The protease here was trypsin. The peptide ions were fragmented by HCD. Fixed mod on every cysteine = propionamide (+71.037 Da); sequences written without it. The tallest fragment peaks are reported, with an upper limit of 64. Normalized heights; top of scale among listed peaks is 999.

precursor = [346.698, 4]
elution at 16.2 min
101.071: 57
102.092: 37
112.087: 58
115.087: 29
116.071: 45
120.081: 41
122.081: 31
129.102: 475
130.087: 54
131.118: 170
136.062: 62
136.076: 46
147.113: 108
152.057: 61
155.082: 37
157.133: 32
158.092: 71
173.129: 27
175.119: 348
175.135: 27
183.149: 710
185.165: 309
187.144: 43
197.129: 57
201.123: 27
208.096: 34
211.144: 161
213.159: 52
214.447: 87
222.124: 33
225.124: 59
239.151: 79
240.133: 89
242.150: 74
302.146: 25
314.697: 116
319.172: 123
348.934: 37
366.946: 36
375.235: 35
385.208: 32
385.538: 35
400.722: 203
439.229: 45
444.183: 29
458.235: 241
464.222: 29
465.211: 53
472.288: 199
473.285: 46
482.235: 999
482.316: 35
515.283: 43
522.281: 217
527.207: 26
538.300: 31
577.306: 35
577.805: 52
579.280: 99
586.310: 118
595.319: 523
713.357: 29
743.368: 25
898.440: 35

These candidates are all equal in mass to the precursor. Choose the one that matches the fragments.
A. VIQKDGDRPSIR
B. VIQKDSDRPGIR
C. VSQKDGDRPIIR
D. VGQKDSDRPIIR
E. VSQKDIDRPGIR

VIQKDGDRPSIR, candidate A.

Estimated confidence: firm, 99%
Assignments: 175.119: y1, 375.235: y3, 472.288: y4, 314.697: y5²⁺, 400.722: y7²⁺, 458.235: y8²⁺, 522.281: y9²⁺, 586.310: y10²⁺, 213.159: b2, 158.092: y1-NH3, 898.440: y8-NH3, 577.306: y10-H2O²⁺, 185.165: a2, 444.183: int DGDR, 101.071: imm. Q, 112.087: imm. R-NH3